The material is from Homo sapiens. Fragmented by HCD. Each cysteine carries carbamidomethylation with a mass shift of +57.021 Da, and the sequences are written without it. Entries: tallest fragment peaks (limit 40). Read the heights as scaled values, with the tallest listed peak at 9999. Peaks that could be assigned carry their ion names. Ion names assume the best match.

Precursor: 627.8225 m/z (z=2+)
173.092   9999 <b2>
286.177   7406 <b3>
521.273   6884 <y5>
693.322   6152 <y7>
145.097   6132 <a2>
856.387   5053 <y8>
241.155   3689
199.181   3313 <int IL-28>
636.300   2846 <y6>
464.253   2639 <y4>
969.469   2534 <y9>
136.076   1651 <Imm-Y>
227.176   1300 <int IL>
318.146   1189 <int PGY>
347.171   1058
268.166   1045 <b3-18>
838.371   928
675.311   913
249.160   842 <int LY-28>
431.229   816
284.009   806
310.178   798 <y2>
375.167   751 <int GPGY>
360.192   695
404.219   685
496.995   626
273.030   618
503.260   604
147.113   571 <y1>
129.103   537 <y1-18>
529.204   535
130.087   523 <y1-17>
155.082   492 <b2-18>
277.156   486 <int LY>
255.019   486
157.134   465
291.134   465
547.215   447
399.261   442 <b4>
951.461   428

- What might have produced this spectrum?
  TAILYGN[Deamidated]GPGYK (prob. 99%)

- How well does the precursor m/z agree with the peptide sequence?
  By calculation the m/z is 627.8219, which means an error of +1.0 ppm.

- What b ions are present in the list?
  b2, b3 and b4.

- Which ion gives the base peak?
  m/z 173.092 is due to b2, that is, the first 2 residues (TA), charge 1+.